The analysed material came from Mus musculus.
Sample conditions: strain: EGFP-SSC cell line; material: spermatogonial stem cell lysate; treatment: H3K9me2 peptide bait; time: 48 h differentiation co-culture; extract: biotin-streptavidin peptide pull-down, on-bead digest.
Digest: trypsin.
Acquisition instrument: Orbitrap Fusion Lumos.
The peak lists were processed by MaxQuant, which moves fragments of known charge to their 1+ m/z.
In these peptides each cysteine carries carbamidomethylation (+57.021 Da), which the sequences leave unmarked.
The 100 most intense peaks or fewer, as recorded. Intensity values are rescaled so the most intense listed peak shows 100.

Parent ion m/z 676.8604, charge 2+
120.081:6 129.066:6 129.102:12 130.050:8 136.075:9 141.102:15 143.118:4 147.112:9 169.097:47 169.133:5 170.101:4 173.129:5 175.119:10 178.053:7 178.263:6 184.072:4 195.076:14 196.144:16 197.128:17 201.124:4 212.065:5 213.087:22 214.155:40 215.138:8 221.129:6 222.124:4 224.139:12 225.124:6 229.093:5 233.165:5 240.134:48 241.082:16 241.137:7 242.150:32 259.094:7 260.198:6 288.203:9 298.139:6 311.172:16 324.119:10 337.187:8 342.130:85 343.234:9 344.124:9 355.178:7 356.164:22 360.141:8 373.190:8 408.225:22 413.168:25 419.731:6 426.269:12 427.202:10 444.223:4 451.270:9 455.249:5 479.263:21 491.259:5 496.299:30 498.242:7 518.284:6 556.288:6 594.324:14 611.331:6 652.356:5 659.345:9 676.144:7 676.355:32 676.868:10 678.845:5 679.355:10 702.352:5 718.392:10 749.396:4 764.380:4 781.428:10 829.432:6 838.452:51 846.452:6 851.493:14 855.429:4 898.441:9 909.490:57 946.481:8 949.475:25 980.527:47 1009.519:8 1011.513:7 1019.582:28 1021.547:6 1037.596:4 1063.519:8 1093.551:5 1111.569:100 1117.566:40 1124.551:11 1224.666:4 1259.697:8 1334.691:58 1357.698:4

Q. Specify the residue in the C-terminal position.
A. It is arginine (R).

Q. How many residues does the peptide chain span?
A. Number of residues: 13.

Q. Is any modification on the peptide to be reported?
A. No.

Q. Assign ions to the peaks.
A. 175.119 y1 | 496.299 y4 | 611.331 y5 | 781.428 y7 | 838.452 y8 | 419.731 y8++ | 909.490 y9 | 455.249 y9++ | 980.527 y10 | 1111.569 y11 | 556.288 y11++ | 242.150 b2 | 373.190 b3 | 444.223 b4 | 1093.551 y11-H2O | 224.139 b2-H2O | 225.124 b2-NH3 | 355.178 b3-H2O | 356.164 b3-NH3 | 427.202 b4-NH3 | 498.242 b5-NH3 | 214.155 a2

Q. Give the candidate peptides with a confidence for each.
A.
* QIMAAGLGDHLAR | very high

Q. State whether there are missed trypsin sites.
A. Count: 0.

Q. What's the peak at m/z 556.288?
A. Ion y11++ is the peak at m/z 556.288: the last 11 residues (MAAGLGDHLAR), charge 2+.